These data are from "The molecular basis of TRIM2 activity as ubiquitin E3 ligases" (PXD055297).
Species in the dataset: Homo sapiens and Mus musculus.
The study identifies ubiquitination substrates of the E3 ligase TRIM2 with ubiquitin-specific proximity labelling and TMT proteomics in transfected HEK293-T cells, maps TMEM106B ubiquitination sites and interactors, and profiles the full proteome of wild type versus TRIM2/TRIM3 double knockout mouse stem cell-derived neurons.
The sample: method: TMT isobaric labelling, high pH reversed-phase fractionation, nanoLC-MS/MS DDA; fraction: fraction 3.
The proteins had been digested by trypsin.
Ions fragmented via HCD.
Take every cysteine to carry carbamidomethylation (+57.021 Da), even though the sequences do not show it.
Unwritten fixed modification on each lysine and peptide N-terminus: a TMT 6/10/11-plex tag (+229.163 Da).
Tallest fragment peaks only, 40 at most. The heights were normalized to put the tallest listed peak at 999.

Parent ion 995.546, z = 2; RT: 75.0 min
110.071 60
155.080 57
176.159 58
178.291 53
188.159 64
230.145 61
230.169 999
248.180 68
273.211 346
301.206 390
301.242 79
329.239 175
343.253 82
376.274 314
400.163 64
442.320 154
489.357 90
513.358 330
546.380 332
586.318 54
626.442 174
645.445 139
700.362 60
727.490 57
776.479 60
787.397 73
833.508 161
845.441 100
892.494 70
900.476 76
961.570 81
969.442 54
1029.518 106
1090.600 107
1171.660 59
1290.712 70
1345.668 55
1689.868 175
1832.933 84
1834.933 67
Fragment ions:
| m/z | ion |
|---|---|
| 376.27 | y1 +K |
| 489.36 | y2 +L |
| 546.38 | y3 +G |
| 645.45 | y4 +V |
| 776.48 | y5 +M |
| 833.51 | y6 +G |
| 961.57 | y7 +Q |
| 1090.60 | y8 +E |
| 1290.71 | y10 +SL |
| 1689.87 | y14 |
| 845.44 | y14^2 |
| 301.21 | b1 +A |
| 586.32 | b4 +PGM |
| 700.36 | b5 +N |
| 787.40 | b6 +S |
| 900.48 | b7 +L |
| 1029.52 | b8 +E |
| 273.21 | a1 |
| 155.08 | internal-PG |
| 400.16 | internal-PGMN |
| 230.17 | tag ion |
Match: APGMNSLEQGMVGLK
Chance of being right: 0.99
PTMs: only the fixed ones; Formula: C80[13C]8H150N20[15N]2O25S2